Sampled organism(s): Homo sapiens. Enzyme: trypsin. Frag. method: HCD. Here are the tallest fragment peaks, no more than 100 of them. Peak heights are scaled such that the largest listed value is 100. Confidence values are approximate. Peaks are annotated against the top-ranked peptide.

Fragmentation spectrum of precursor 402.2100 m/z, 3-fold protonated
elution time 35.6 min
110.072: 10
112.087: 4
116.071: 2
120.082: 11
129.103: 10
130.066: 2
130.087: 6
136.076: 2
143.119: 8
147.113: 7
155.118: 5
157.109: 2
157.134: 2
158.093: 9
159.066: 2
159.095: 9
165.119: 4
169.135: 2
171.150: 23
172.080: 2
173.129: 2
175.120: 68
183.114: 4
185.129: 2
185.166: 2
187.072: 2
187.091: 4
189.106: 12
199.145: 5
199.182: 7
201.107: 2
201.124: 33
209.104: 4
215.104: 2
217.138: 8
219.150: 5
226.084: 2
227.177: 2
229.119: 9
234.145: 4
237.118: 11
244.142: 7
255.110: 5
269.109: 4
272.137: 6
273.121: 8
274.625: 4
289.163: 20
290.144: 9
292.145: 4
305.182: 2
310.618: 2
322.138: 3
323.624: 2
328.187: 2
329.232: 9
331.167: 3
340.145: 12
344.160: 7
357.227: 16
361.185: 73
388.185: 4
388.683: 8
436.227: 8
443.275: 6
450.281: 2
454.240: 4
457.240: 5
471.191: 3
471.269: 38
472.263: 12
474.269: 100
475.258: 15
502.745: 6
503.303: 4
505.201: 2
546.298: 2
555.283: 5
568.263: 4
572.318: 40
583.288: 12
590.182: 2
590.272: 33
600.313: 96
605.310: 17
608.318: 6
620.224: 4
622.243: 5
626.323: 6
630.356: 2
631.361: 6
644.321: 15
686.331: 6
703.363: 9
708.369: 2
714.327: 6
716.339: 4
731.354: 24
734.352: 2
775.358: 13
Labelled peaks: 175.120 y1 +R | 290.144 y2 +D | 361.185 y3 +A | 474.269 y4 +L | 605.310 y5 +M | 734.352 y6 +E | 244.142 b2 +RS | 357.227 b3 +I | 471.269 b4 +N | 600.313 b5 +E | 731.354 b6 +M | 157.109 y1-H2O | 158.093 y1-NH3 | 272.137 y2-H2O | 273.121 y2-NH3 | 344.160 y3-NH3 | 457.240 y4-NH3 | 716.339 y6-H2O | 454.240 b4-NH3 | 583.288 b5-NH3 | 292.145 b5-NH3^2 | 714.327 b6-NH3 | 329.232 a3 | 443.275 a4 | 572.318 a5 | 703.363 a6 | 157.134 internal LA-CO | 173.129 internal SI-CO | 183.114 internal SI-H2O | 185.129 internal LA | 187.072 internal AD | 201.124 internal SI | 112.087 immonium R-NH3
Candidate: RSINEMLADR
Conf.: 99%
Mods: none; Protein match: Protein-arginine deiminase type-1 (PADI1, Q9ULC6); Location: 525-534; Species: Homo sapiens; Stretches of unproven order: R1-S2